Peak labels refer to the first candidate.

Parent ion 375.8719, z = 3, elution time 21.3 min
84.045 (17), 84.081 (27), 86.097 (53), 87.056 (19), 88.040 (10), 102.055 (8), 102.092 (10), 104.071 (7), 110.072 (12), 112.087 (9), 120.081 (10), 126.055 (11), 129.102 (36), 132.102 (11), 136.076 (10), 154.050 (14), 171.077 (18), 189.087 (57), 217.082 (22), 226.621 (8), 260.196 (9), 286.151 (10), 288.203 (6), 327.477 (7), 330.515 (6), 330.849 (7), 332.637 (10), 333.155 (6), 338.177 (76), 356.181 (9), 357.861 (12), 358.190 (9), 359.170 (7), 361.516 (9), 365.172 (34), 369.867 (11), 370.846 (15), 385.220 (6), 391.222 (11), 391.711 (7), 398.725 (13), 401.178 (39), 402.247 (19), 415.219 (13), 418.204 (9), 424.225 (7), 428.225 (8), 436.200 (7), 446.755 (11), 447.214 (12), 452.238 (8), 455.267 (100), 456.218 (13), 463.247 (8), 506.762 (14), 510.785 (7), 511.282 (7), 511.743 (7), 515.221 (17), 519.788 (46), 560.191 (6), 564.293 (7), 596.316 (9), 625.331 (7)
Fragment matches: 132.102 is y_1 +L, 625.331 is y_5, 391.222 is y_6 2+ +R, 455.267 is y_7 2+ +K, 519.788 is y_8 2+ +E, 217.082 is b_2 +SE, 446.755 is y_7-NH3 2+, 510.785 is y_8-H2O 2+, 189.087 is a_2, 369.867 is precursor-H2O 3+, 84.045 is immonium E-H2O, 84.081 is immonium K-NH3, 86.097 is immonium L/I, 102.055 is immonium E, 112.087 is immonium R-NH3, 136.076 is immonium Y
Proposed sequence: SEKRYSRSL
How sure: very high
Monoisotopic mass: 1124.5938 Da
Species: Homo sapiens
Neutral mass: 1124.594 Da

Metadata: The sample material stems from Homo sapiens. HLA class I peptides immunopurified from 1x10^9 cells with W6/32 antibody, eluted with 1% TFA, 5 kDa filtered; Reprosil C18-Aqua capillary column, 180 min 7-40% acetonitrile gradient, Q Exactive Plus data-dependent MS/MS. The sample: strain: HMy2.C1R transfected with HLA-B*40:02; material: B lymphoblastoid cells; extract: HLA class I-bound peptides (W6/32 immunoaffinity, acid elution). The peptides under study were measured in the absence of a protease digestion step. Precursors were fragmented using HCD.